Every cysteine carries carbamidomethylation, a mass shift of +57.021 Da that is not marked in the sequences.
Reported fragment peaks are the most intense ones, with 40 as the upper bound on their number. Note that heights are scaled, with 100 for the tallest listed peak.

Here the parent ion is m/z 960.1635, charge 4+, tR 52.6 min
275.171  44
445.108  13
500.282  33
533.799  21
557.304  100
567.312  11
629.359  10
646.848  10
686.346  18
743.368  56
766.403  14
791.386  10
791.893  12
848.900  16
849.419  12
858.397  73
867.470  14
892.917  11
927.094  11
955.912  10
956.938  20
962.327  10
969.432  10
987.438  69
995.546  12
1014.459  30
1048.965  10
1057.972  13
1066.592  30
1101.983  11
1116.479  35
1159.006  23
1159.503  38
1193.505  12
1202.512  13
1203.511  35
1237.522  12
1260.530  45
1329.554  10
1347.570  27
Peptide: LPEVQQATKAPESSDDSEDSSDSSSGSEEDGEGPQGAK, probability 0.99
Error: +3.8 ppm
Matched intensity: 92%
From protein: Treacle protein (TCOF1, Q13428)
Organism: Homo sapiens
Precursor neutral mass: 3836.625 Da
Peak labels:
275.171  44 "y3"
445.108  13 "none"
500.282  33 "y5"
533.799  21 "b10 2+"
557.304  100 "y6"
567.312  11 "b5"
629.359  10 "none"
646.848  10 "b12 2+"
686.346  18 "y7"
743.368  56 "y8"
766.403  14 "b7"
791.386  10 "b15 2+"
791.893  12 "b15 2+ 13C"
848.900  16 "b16 2+"
849.419  12 "none"
858.397  73 "y9"
867.470  14 "b8"
892.917  11 "none"
927.094  11 "none"
955.912  10 "precursor-NH3 4+"
956.938  20 "b18 2+"
962.327  10 "none"
969.432  10 "y10-H2O"
987.438  69 "y10"
995.546  12 "b9"
1014.459  30 "b19 2+"
1048.965  10 "b20-H2O 2+"
1057.972  13 "b20 2+"
1066.592  30 "b10"
1101.983  11 "none"
1116.479  35 "y11"
1159.006  23 "b22 2+"
1159.503  38 "b22 2+ 13C"
1193.505  12 "b23-H2O 2+"
1202.512  13 "b23 2+"
1203.511  35 "y12"
1237.522  12 "b24-NH3 2+"
1260.530  45 "y13"
1329.554  10 "y14-H2O"
1347.570  27 "y14"

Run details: Sample organism: Homo sapiens. Recorded for this sample: strain: HEK293T; material: cells. Protease used: trypsin. Fragmentation by HCD.